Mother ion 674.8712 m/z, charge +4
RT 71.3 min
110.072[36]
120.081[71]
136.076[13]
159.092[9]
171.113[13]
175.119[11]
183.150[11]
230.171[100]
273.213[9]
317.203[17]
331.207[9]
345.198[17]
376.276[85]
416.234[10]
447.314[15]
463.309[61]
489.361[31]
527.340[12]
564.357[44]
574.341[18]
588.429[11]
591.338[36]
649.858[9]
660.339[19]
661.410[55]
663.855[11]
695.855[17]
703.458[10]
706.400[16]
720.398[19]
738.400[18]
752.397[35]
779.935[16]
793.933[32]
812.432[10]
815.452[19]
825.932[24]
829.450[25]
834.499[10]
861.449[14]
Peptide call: (tmt)-DM(ox)AAFNERPIIFALSNPTSK(tmt)
Confidence in the match: 90%
Mods: a TMT 6/10/11-plex tag on the N-terminus, oxidation on M2 and a TMT 6/10/11-plex tag on K20 | Chemical formula: C115[13C]8H196N28[15N]2O35S | Theoretical neutral mass: 2695.4409 Da | Error: +5.5 ppm | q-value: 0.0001 | Source protein: NADP-dependent malic enzyme (Me1, P06801) | Residues: 393-412 | Precursor neutral mass: 2695.456 Da | Residues the ladder does not order: M2-I10, L14-N16
Matched peaks: 376.28 = y1 | 463.31 = y2 | 564.36 = y3 | 661.41 = y4 | 331.21 = y4++ | 345.20 = b1 | 695.86 = b10++ | 752.40 = b11++ | 825.93 = b12++ | 861.45 = b13++ | 317.20 = a1 | 120.08 = imm(F) | 230.17 = whole tag

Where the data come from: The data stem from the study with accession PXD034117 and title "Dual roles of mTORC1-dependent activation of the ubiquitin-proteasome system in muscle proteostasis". The analysed material came from Mus musculus. Conditions of this sample: material: skeletal muscle. The protein sample was treated with trypsin for digestion. Measurements were performed with Q Exactive HF as the instrument.